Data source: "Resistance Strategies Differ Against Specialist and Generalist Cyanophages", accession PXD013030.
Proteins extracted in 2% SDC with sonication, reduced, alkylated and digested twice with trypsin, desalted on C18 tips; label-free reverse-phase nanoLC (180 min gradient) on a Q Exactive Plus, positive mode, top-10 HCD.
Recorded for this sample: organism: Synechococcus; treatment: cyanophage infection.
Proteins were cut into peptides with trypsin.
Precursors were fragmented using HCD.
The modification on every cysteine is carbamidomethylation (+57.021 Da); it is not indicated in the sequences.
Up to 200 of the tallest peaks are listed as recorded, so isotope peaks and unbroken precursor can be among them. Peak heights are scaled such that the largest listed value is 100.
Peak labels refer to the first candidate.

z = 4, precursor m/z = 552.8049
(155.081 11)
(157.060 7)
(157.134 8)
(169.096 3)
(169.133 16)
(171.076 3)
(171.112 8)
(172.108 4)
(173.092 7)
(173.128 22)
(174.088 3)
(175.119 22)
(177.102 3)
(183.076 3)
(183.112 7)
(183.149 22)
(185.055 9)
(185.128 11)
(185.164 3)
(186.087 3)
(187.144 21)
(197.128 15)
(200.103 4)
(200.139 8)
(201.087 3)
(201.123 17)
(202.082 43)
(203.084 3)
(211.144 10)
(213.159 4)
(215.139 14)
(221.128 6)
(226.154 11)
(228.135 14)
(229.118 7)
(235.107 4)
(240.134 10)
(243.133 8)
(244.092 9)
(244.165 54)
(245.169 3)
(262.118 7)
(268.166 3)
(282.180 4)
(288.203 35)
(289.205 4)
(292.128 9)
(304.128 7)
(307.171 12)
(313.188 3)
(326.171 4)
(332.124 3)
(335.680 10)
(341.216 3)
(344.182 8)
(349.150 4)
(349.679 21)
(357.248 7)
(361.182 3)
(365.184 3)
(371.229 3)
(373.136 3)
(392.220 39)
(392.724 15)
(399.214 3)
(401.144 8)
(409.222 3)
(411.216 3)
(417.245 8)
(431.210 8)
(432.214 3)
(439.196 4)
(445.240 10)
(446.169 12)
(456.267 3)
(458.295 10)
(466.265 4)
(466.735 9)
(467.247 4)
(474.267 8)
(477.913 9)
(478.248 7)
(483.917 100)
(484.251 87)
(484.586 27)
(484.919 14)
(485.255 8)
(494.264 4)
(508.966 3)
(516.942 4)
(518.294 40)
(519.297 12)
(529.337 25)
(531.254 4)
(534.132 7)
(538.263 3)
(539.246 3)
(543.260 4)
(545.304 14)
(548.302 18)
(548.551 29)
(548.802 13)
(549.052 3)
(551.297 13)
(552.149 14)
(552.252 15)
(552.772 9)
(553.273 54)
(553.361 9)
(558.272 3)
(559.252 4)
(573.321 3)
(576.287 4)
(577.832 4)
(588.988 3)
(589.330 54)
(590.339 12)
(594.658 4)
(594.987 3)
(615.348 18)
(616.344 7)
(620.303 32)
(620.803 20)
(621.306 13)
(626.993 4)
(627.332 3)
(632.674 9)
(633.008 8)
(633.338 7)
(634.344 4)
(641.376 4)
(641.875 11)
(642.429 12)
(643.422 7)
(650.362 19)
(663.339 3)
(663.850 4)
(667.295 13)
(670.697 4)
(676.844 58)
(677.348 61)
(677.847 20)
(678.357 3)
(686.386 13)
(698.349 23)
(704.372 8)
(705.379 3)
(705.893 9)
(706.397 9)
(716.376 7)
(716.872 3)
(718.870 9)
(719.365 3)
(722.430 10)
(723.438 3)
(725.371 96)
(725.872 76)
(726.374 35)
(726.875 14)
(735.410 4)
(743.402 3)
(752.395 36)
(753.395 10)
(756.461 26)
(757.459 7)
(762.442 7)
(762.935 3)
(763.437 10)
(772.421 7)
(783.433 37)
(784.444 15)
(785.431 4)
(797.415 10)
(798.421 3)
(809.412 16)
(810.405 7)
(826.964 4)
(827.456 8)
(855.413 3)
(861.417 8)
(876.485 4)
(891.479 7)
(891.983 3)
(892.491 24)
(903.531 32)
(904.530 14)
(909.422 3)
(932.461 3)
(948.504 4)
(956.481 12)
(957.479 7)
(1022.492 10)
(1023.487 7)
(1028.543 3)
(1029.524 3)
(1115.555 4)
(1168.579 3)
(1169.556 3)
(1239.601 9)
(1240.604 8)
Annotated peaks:
a2 172.108
b2-NH3 183.076
b2 200.103
y2-H2O 226.154
y2 244.165
y2 iso1 245.169
b3 313.188
y8++ 392.220
y8++ iso1 392.724
b4-H2O 409.222
y4 445.240
y9++ 456.267
b5-H2O 538.263
b5-NH3 539.246
parent-H2O++++ 548.302
parent-NH3++++ 548.551
parent-NH3++++ iso1 548.802
parent-NH3++++ iso2 549.052
y16+++ 594.658
y6 615.348
y17+++ 632.674
y17+++ iso1 633.008
y17+++ iso2 633.338
y12++ 641.376
b6-H2O 667.295
y7 686.386
b12-H2O++ 704.372
y13++ 705.893
y13++ iso1 706.397
y14++ 762.442
y8 783.433
b14++ 797.415
y15++ 826.964
y16++ 891.479
y16++ iso1 891.983
b8-H2O 909.422
y17++ 948.504
Likeliest peptide: QALNEELEKIEKPAGISNPK
Confidence: confident, 99%
Lower-ranked matches: none in contention
Calculated mass: 2207.1798 Da
Intensity explained: 16%
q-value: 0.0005